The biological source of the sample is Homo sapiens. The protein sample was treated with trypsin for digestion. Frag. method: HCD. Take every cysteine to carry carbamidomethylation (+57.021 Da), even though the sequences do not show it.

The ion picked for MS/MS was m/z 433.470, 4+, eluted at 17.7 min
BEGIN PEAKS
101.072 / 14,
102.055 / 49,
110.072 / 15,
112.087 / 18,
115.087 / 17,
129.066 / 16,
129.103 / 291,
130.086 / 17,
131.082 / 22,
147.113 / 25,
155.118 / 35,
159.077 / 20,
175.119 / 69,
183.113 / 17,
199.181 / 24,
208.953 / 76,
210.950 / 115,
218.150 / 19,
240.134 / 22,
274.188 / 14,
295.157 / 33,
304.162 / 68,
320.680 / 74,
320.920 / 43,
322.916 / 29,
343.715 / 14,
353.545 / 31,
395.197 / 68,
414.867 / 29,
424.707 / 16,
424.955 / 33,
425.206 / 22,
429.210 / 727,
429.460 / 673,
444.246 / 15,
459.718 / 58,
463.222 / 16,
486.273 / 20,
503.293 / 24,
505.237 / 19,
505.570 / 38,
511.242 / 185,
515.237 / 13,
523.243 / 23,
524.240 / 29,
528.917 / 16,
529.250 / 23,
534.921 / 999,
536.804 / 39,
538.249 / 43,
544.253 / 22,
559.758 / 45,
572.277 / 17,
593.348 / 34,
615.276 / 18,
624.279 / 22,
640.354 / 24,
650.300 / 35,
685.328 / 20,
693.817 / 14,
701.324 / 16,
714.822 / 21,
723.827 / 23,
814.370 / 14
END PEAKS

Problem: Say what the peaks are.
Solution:
- 175.119: y1 +R
- 304.162: y2 +E
- 295.157: y4^2 +RE
- 395.197: y6^2 +AE
- 459.718: y7^2 +E
- 524.240: y8^2 +E
- 559.758: y9^2 +A
- 624.279: y10^2 +E
- 511.242: y12^3 +QR
- 534.921: y13^3 +A
- 572.277: y4-NH3
- 701.324: y5-NH3
- 515.237: y8-H2O^2
- 615.276: y10-H2O^2
- 693.817: y11-NH3^2
- 183.113: b2-NH3
- 463.222: b8-NH3^2
- 429.210: precursor-NH3^4
- 101.072: Imm-Q
- 102.055: Imm-E
- 112.087: Imm-R-NH3
- 429.460: precursor-NH3^4 isotope

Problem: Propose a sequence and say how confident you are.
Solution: KAQREAEEAEREER, probability 90%

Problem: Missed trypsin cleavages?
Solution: 3, namely after K1, R4 and R11.